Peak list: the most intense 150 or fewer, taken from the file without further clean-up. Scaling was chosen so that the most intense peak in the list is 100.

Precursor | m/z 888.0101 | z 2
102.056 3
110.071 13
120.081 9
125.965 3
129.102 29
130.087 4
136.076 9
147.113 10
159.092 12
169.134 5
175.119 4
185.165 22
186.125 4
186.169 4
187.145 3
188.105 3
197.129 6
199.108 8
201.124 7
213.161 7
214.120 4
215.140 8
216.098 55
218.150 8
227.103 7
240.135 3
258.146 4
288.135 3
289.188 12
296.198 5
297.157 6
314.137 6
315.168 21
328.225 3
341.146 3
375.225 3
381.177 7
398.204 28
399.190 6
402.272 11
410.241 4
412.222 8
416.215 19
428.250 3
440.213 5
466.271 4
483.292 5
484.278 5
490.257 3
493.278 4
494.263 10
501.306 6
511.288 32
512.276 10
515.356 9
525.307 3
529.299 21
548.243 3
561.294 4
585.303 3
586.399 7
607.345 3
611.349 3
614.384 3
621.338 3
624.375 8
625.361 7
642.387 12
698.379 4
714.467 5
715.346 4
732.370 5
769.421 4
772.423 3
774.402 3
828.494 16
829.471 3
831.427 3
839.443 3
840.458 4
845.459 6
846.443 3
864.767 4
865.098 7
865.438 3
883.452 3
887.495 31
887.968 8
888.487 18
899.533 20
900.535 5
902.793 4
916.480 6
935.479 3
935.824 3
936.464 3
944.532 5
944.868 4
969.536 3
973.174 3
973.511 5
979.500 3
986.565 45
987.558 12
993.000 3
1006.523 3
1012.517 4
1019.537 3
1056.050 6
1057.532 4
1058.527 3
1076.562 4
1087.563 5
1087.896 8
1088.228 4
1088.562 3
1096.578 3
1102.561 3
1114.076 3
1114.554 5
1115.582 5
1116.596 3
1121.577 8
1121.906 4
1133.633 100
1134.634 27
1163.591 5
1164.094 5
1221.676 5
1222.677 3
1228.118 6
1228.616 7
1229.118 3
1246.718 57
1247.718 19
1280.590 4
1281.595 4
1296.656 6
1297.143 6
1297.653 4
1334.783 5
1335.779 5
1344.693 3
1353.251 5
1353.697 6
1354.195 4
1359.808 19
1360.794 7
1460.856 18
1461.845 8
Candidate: TNVTLIFSANQALLAAK
Posterior probability: 50%
Also possible: TNVTLIFSANQALIAAK (prob. 50%)
Precursor neutral mass: 1774.006 Da
Fragment ions (first sequence): 120.081 -> immonium F | 129.102 -> y1-H2O | 130.087 -> y1-NH3 | 147.113 -> y1 | 186.125 -> int NV-CO | 187.145 -> int TL-CO | 188.105 -> a2 | 197.129 -> int TL-H2O | 201.124 -> y2-NH3 | 214.120 -> int NV | 215.140 -> int TL | 216.098 -> b2 | 218.150 -> y2 | 289.188 -> y3 | 297.157 -> b3-H2O | 315.168 -> b3 | 328.225 -> int TLI | 398.204 -> b4-H2O | 399.190 -> b4-NH3 | 402.272 -> y4 | 416.215 -> b4 | 428.250 -> int NVTL | 501.306 -> a5 | 511.288 -> b5-H2O | 512.276 -> b5-NH3 | 515.356 -> y5 | 529.299 -> b5 | 586.399 -> y6 | 624.375 -> b6-H2O | 625.361 -> b6-NH3 | 642.387 -> b6 | 772.423 -> b7-NH3 | 828.494 -> y8 | 899.533 -> y9 | 900.535 -> y9 isotope | 969.536 -> y10-NH3 | 986.565 -> y10 | 1133.633 -> y11 | 1134.634 -> y11 isotope | 1246.718 -> y12 | 1247.718 -> y12 isotope | 1359.808 -> y13 | 1460.856 -> y14

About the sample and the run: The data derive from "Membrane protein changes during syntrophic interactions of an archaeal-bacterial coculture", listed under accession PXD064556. The study's record names Nitratidesulfovibrio vulgaris str. Hildenborough and Methanococcus maripaludis S2. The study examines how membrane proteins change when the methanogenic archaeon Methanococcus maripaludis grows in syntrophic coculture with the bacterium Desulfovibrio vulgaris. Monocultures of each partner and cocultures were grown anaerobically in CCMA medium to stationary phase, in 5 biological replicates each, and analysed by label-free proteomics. Sample details: treatment: monoculture; material: whole cells; medium: CCMA medium, anaerobic, 37 °C; time: stationary phase. The proteins underwent trypsin digestion. Spectra were acquired by HCD fragmentation; the instrument was Orbitrap Exploris 480.